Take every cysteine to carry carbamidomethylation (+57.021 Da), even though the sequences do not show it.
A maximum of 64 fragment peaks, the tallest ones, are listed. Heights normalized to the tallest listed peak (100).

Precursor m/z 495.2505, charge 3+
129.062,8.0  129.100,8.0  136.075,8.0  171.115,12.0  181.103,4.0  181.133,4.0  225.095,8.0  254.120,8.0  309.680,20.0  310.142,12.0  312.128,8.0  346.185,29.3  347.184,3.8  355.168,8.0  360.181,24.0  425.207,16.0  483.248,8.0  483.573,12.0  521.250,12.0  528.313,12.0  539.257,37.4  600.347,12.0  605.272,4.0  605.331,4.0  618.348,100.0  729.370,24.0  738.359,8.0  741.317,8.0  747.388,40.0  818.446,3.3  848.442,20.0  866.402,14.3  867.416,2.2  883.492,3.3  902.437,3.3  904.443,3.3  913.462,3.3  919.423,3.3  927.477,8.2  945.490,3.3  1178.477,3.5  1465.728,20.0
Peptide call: HSSINPTEPSSSIK
Certainty: 99%
Competing matches: none in contention
Mods: none; Share of listed intensity explained: 63%; Cleavages seen: 7 of 13; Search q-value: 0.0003; From protein: Vignain (LOC101500119, A0A1S2YBW0); Precursor neutral mass: 1482.730 Da
Identified fragments:
b2: 225.095
y6++: 309.680
b6-NH3++: 310.142
b3: 312.128
b7-H2O++: 360.181
b4: 425.207
b5-H2O: 521.250
b5: 539.257
y6: 618.348
y7-H2O: 729.370
y7: 747.388
y8: 848.442
b8: 866.402
y9-H2O: 927.477
y9: 945.490

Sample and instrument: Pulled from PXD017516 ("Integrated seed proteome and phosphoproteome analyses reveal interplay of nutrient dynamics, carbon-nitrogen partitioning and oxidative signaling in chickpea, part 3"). In terms of species, the sample is from Cicer arietinum. Protease for the digest: trypsin. Tandem mass spectra were obtained on TripleTOF 6600.